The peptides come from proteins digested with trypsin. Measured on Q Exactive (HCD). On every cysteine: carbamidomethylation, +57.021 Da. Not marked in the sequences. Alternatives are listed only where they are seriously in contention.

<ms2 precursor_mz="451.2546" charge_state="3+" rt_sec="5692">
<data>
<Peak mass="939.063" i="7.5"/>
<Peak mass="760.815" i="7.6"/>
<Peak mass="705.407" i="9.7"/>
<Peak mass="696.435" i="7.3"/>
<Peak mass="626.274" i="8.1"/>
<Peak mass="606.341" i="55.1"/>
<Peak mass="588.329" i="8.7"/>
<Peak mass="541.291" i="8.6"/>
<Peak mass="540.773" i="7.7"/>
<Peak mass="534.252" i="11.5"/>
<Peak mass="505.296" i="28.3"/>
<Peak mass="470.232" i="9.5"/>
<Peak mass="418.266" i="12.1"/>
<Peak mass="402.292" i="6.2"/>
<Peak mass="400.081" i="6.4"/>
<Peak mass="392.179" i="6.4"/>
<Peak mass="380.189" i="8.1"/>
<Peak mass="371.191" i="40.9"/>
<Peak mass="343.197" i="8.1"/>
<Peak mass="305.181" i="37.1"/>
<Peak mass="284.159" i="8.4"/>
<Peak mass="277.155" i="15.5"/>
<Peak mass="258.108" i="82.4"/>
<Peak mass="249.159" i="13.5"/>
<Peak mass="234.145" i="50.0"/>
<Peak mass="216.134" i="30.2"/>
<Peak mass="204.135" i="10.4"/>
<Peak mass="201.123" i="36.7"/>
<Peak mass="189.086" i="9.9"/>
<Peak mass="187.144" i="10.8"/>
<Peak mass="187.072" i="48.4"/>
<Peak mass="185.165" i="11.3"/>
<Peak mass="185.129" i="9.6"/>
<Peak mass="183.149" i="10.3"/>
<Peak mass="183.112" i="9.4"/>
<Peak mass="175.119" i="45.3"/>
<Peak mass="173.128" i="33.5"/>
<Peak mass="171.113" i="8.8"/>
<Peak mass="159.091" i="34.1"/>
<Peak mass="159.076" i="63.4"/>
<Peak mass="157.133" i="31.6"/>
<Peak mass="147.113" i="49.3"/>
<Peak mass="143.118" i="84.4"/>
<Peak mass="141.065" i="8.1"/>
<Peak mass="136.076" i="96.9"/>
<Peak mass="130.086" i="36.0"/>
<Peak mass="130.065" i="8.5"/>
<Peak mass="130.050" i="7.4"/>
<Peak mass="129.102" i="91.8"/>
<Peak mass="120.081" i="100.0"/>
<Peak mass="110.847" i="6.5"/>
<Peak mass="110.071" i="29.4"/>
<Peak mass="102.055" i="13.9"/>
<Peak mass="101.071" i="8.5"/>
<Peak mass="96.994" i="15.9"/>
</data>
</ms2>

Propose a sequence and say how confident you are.
DAAIYLVTSLASK (confident, 99%)

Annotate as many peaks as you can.
147.11 y1 +K, 234.15 y2 +S, 305.18 y3 +A, 418.27 y4 +L, 505.30 y5 +S, 606.34 y6 +T, 705.41 y7 +V, 187.07 b2 +DA, 258.11 b3 +A, 371.19 b4 +I, 534.25 b5 +Y, 129.10 y1-H2O, 130.09 y1-NH3, 216.13 y2-H2O, 201.12 y4-NH3++, 588.33 y6-H2O, 159.08 a2, 343.20 a4, 157.13 internal-AI-CO, 185.13 internal-AI, 189.09 internal-TS, 249.16 internal-IY-CO, 277.16 internal-IY, 136.08 Y immonium

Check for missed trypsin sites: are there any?
Missed sites: 0.

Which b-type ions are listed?
b2, b3, b4 and b5.